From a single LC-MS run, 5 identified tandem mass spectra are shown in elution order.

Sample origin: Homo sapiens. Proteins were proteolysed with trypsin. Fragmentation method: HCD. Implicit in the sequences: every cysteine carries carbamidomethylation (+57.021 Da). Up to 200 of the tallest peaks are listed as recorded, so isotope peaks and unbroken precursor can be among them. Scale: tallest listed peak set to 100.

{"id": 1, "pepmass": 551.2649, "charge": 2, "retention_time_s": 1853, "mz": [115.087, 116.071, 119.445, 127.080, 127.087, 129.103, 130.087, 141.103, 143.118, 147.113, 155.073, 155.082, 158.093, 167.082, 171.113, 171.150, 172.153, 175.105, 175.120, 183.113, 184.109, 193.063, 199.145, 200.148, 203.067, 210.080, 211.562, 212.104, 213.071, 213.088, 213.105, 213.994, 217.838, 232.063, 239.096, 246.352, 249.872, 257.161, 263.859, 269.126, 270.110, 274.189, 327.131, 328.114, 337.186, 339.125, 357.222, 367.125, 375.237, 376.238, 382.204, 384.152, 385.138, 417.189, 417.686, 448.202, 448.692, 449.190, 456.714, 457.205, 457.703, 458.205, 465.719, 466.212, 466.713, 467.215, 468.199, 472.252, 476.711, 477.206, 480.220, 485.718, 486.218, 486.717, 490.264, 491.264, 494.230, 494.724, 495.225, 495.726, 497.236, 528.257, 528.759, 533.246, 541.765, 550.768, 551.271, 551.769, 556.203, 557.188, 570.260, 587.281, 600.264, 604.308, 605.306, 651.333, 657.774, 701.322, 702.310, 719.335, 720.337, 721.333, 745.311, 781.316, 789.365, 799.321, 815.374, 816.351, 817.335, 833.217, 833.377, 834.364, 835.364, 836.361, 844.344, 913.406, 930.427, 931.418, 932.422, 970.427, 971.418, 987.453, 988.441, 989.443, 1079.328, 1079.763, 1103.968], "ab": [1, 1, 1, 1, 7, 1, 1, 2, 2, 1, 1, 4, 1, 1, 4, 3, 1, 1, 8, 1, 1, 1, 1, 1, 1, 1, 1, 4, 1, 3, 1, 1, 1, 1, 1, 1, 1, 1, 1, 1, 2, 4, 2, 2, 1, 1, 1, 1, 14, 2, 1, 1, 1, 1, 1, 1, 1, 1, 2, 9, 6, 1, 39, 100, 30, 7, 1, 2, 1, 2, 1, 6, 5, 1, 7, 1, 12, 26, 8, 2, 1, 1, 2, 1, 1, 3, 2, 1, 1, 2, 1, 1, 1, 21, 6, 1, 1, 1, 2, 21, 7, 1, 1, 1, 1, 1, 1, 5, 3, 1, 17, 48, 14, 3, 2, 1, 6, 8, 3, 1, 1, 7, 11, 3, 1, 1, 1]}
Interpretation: LGPN[+0.9840]DNDTVR
Confidence: 99%
Explained intensity: 75% | Residues the ladder does not order: none
Assignments:
y8^2: 466.21
y7: 834.36
y8^2 M+1: 466.71
y9^2: 494.72
y6: 719.34
y5: 604.31
y3: 375.24
y7 M+1: 835.36
y9: 988.44
y8-H2O^2: 457.21
y8: 931.42
y1: 175.12
y9^2 M+1: 495.23
internal GP-CO: 127.09
y4: 490.26
y8^2 M+2: 467.22
y6 M+1: 720.34
y9-H2O^2: 485.72
y8-H2O^2 M+1: 457.70
y5 M+1: 605.31
y7-H2O: 816.35
y9-H2O^2 M+1: 486.22
internal GP: 155.08
b2: 171.11
y2: 274.19
internal PN[+0.9840]: 213.09
y9 M+1: 989.44
y7-NH3: 817.34
y8 M+1: 932.42
y7 M+2: 836.36
internal PN[+0.9840]DND: 557.19
internal PN[+0.9840]D: 328.11
internal GPN[+0.9840]: 270.11
a2: 143.12
y3 M+1: 376.24
y4-H2O: 472.25
y9^2 M+2: 495.73
y6-NH3: 702.31
y8-H2O: 913.41
y9-H2O: 970.43
y8-H2O^2 M+2: 458.21
y4 M+1: 491.26
y7^2: 417.69
y5-NH3: 587.28
internal GPN[+0.9840]D: 385.14
y6-H2O: 701.32
y1-NH3: 158.09
y3-H2O: 357.22
y9-H2O^2 M+2: 486.72
y2-NH3: 257.16

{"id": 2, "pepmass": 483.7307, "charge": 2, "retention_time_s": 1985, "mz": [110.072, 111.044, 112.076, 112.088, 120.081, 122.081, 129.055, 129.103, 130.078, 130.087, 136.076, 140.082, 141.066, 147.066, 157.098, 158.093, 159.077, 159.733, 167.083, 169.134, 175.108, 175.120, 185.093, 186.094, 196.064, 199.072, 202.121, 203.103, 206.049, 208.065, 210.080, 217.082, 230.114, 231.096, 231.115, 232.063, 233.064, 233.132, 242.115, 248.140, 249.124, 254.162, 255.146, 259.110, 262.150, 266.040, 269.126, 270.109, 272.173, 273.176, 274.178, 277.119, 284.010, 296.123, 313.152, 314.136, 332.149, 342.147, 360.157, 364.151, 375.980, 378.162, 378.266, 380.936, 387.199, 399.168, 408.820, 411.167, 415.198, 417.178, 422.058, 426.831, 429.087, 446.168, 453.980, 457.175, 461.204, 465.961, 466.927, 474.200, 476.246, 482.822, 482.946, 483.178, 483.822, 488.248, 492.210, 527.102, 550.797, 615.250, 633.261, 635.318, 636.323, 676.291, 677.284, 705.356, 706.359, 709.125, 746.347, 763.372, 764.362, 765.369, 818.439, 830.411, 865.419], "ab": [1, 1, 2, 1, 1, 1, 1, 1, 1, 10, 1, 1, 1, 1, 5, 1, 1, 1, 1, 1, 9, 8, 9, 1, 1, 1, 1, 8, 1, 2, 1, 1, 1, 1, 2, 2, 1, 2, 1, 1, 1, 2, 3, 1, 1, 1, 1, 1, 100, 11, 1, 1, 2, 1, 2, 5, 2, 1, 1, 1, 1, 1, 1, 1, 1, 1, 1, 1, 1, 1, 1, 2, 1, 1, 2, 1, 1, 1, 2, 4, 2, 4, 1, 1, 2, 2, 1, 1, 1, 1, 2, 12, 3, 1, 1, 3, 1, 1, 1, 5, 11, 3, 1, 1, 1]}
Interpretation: TTQ[+0.9840]FTDPR
Confidence: 98%
Explained intensity: 69% | Residues the ladder does not order: none
Assignments:
y2: 272.17
y5: 635.32
y6: 764.36
y2 M+1: 273.18
b2-H2O: 185.09
a2: 175.11
b2: 203.10
y1: 175.12
b3-H2O: 314.14
y6 M+1: 765.37
y2-NH3: 255.15
y5 M+1: 636.32
y4: 488.25
y2-H2O: 254.16
b3: 332.15
internal FT-H2O: 231.12
y6-H2O: 746.35
internal FTD: 364.15
y2 M+2: 274.18
internal FT: 249.12
immonium F: 120.08
y3: 387.20
b4-H2O: 461.20
internal TD: 217.08
internal Q[+0.9840]F: 277.12
b6-H2O: 677.28
y1-NH3: 158.09
internal TD-H2O: 199.07
b2-H2O M+1: 186.09
immonium R-NH3: 112.09

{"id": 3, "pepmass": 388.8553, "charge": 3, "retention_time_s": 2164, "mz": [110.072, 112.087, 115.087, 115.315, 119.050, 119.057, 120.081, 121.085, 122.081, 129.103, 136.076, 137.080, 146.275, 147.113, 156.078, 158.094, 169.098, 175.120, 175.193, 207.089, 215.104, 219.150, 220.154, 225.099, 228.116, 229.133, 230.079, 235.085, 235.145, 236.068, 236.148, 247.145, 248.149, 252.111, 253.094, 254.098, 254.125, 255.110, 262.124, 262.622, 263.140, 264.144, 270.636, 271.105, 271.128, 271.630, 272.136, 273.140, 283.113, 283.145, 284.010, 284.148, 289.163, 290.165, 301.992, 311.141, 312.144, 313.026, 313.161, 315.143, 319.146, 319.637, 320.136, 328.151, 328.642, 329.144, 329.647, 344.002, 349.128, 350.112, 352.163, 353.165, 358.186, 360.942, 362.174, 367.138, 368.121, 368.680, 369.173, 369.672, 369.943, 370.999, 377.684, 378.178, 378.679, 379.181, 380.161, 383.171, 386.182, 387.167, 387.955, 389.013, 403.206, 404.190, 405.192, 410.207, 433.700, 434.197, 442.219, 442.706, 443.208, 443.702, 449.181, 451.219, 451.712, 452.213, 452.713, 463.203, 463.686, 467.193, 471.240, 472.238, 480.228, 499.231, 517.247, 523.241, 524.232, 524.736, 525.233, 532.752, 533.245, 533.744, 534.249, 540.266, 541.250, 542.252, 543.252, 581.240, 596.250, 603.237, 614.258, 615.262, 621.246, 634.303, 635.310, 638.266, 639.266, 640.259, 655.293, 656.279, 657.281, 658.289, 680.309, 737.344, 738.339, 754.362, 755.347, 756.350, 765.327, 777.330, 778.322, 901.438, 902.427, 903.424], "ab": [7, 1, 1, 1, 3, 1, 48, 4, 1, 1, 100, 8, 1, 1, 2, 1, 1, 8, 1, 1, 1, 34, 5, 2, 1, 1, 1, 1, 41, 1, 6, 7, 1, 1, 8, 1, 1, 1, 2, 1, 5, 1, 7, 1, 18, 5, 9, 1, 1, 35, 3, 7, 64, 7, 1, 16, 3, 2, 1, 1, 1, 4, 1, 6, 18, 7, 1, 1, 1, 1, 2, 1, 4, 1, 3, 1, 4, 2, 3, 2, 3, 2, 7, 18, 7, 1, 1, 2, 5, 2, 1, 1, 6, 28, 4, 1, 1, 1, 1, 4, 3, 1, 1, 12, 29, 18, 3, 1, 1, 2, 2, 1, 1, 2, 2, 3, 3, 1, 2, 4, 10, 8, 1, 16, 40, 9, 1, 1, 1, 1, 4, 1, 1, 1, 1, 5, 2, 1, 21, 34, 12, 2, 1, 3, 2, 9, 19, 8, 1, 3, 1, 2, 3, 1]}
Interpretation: VYFVDHN[+0.9840]NR
Confidence: 99%
Explained intensity: 82% | Residues the ladder does not order: none
Assignments:
immonium Y: 136.08
y2: 289.16
immonium F: 120.08
a2: 235.15
y4: 541.25
internal YF-CO: 283.15
internal FV-CO: 219.15
y5: 656.28
y7^2: 451.71
y3: 404.19
y6: 755.35
y4^2: 271.13
y5^2: 328.64
y6^2: 378.18
y7^2 M+1: 452.21
internal YF: 311.14
y5 M+1: 657.28
y8^2: 533.25
y2-NH3: 272.14
y4 M+1: 542.25
immonium Y M+1: 137.08
y1: 175.12
y8^2 M+1: 533.74
internal DH: 253.09
y6 M+1: 756.35
internal YF-CO M+1: 284.15
immonium H: 110.07
y2 M+1: 290.17
internal FV: 247.15
y6^2 M+1: 378.68
y5^2 M+1: 329.14
a2 M+1: 236.15
b2: 263.14
internal FV-CO M+1: 220.15
y5-H2O: 638.27
y4^2 M+1: 271.63
y3-H2O: 386.18
y5-H2O^2: 319.64
y7-H2O^2: 442.71
internal DHN[+0.9840]: 368.12
y3 M+1: 405.19
immonium F M+1: 121.09
y7^2 M+2: 452.71
y6-H2O^2: 369.17
internal FVD: 362.17
internal YF M+1: 312.14
y4-H2O: 523.24
y7-H2O^2 M+1: 443.21
y5-H2O M+1: 639.27
internal DH-CO: 225.10
y6-H2O^2 M+1: 369.67
y3-NH3: 387.17
internal FVDH: 499.23
y5 M+2: 658.29
internal VDHN[+0.9840]: 467.19
internal VDH: 352.16
y5-H2O^2 M+1: 320.14
b3: 410.21
y8^2 M+2: 534.25
immonium R-NH3: 112.09
internal VD: 215.10
internal HN[+0.9840]N: 367.14
internal VDH M+1: 353.17
y2-NH3 M+1: 273.14
y5^2 M+2: 329.65
internal DH M+1: 254.10
y4 M+2: 543.25
y1-NH3: 158.09
internal FV M+1: 248.15
b2 M+1: 264.14
y6^2 M+2: 379.18
internal N[+0.9840]N: 230.08

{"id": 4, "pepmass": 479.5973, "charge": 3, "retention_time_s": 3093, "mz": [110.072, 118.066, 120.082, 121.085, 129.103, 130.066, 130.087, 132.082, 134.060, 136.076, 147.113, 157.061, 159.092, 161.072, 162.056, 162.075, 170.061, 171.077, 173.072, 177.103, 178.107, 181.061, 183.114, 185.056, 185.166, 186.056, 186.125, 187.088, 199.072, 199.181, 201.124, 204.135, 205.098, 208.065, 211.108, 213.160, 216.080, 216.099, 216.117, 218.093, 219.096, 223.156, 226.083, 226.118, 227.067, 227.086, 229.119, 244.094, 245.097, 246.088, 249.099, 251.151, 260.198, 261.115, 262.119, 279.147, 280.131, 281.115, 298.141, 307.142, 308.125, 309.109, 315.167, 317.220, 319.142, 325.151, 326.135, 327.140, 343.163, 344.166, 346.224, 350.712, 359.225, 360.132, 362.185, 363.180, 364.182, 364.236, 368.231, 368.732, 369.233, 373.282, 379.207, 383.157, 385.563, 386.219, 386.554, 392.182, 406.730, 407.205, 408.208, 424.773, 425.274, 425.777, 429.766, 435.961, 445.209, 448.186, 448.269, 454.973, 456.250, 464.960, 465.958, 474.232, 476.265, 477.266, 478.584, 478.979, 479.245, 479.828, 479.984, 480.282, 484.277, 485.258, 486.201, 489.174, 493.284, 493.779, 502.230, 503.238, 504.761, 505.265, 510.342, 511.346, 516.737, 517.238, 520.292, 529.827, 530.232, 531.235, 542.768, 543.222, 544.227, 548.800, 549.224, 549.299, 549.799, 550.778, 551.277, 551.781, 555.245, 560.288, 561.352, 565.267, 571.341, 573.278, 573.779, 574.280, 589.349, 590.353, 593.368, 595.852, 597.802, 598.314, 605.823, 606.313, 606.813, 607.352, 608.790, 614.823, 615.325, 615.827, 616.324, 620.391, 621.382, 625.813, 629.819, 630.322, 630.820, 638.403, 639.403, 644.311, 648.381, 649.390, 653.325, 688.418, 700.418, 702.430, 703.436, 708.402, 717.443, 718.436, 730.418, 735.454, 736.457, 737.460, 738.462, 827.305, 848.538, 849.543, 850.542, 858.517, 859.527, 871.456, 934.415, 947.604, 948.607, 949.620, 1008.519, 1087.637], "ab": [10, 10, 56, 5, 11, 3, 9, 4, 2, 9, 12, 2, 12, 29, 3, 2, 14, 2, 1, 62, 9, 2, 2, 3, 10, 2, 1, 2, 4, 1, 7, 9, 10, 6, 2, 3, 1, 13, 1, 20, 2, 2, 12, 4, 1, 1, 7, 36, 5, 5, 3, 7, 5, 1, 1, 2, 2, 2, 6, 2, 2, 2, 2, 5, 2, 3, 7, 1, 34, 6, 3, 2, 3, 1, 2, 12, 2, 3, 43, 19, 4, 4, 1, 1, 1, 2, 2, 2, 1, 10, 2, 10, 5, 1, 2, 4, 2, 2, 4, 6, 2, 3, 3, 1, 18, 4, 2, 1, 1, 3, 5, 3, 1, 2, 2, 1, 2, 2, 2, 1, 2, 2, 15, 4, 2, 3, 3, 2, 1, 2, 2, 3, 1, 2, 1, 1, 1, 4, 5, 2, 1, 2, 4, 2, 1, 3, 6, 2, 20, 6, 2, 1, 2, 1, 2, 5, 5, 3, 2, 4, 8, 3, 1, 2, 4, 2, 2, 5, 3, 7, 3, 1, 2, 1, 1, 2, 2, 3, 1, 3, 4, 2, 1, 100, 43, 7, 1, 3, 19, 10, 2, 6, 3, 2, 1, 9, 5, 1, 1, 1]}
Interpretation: [+42.0106]-GFNEVIPQHLLK
Confidence: 90%
Explained intensity: 46% | Residues the ladder does not order: G1-F2, N3-E4
Assignments:
y6: 735.45
immonium F: 120.08
y6 M+1: 736.46
y6^2: 368.23
internal NEV: 343.16
internal PQHLL: 589.35
y6^2 M+1: 368.73
y7: 848.54
internal IPQH: 476.27
y4: 510.34
y1: 147.11
internal PQH: 363.18
y1-H2O: 129.10
immonium H: 110.07
y7 M+1: 849.54
y7^2: 424.77
y8: 947.60
y1-NH3: 130.09
y6 M+2: 737.46
y5: 638.40
internal NEV M+1: 344.17
internal PQHLL M+1: 590.35
immonium F M+1: 121.09
y2: 260.20
y8 M+1: 948.61
y7^2 M+1: 425.27
y6^2 M+2: 369.23
internal IPQH M+1: 477.27
y3: 373.28
y4 M+1: 511.35
internal HLL: 364.24
y5 M+1: 639.40
internal NEV-H2O: 325.15
internal PQH M+1: 364.18
y7 M+2: 850.54
internal NEVI: 456.25
y9-H2O^2: 529.83
y10^2: 595.85
y7^2 M+2: 425.78
y6 M+3: 738.46
Apparently also in the isolation window: WNQHYDLYIGK/3 at m/z 479.57, with y2 204.14, y3 317.22, y4 480.28, y5 593.37, y7 871.46, y8 1008.52

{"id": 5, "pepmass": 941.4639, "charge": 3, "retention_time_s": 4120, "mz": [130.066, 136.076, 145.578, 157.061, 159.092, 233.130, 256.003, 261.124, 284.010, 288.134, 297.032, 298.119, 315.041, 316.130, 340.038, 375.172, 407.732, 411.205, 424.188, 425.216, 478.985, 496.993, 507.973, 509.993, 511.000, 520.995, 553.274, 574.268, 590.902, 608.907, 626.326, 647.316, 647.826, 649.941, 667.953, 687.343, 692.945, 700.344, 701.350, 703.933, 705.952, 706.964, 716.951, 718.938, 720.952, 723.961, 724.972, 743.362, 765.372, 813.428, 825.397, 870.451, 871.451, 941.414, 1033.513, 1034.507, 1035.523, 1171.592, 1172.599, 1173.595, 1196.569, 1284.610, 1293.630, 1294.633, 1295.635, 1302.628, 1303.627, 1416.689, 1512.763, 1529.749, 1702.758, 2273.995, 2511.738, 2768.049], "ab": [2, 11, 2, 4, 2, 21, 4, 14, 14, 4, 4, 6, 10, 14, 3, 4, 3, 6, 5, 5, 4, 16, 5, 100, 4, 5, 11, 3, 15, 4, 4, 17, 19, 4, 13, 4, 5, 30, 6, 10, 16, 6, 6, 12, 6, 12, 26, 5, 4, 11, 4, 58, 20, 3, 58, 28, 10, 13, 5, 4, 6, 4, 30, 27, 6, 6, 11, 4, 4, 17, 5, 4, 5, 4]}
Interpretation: EWLYLLSHEMLNPYYGLFQYSR
Confidence: 99%
Explained intensity: 53% | Residues the ladder does not order: E1-W2, L3-E9, L11-N12, Y20-R22
Assignments:
y8: 1033.51
y7: 870.45
y10: 1293.63
y5: 700.34
y8 M+1: 1034.51
y10 M+1: 1294.63
internal PY-CO: 233.13
y7 M+1: 871.45
b12: 1529.75
y10^2: 647.32
internal PY: 261.12
b2: 316.13
b9: 1171.59
y6: 813.43
immonium Y: 136.08
y4: 553.27
b10: 1302.63
b3-H2O: 411.21
y10 M+2: 1295.64
b2-H2O: 298.12
y9: 1196.57
y5 M+1: 701.35
b9 M+1: 1172.60
internal PYY: 424.19
y3: 425.22
a2: 288.13
b9 M+2: 1173.60
b12^2: 765.37
b10-H2O: 1284.61
b4-H2O: 574.27
immonium W: 159.09